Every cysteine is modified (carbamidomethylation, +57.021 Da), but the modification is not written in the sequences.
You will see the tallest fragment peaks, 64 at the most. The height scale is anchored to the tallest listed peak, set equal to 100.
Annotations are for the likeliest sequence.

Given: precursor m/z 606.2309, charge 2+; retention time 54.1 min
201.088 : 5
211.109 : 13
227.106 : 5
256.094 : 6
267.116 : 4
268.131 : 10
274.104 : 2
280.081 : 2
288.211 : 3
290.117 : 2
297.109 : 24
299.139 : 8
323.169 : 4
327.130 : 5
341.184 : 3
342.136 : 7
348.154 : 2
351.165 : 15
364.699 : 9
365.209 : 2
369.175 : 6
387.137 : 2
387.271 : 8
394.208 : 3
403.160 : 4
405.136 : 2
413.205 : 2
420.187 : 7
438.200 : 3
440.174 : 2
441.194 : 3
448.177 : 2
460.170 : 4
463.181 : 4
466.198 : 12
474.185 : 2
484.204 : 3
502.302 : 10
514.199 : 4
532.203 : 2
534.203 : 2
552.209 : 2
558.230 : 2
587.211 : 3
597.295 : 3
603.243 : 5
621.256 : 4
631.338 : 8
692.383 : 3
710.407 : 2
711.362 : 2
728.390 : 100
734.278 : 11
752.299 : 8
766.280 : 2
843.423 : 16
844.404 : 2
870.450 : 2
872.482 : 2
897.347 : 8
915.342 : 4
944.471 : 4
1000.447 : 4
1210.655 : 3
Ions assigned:
297.11,y2 +YD
460.17,y3 +Y
201.09,b2 +AE
348.15,b3 +F
463.18,b4 +D
621.26,b6 +GT
752.30,b7 +M
915.34,b8 +Y
603.24,b6-H2O
734.28,b7-H2O
897.35,b8-H2O
Top candidate: AEFDGTMYYD (prob. 99%)
PTMs: none
Explained intensity: 19%
Bond coverage: 6 of 9
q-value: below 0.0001

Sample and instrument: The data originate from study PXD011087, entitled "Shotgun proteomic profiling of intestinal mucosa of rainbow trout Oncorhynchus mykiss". The specimen is from Oncorhynchus mykiss. Posterior intestinal mucosa scraped, pooled from 3 fish, lysed in urea/thiourea/CHAPS buffer, FASP digestion with trypsin/Lys-C, iRT peptides spiked; microflow C18 LC on TripleTOF 5600+, information-dependent acquisition (Top-40) for library, SWATH for quantification. Recorded for this sample: material: posterior intestinal mucosa; treatment: mock exposure (sterile tryptic soya broth); time: 3 days post exposure; extract: FASP tryptic digest. Enzymatic digestion was performed using trypsin. The instrument was TripleTOF 5600.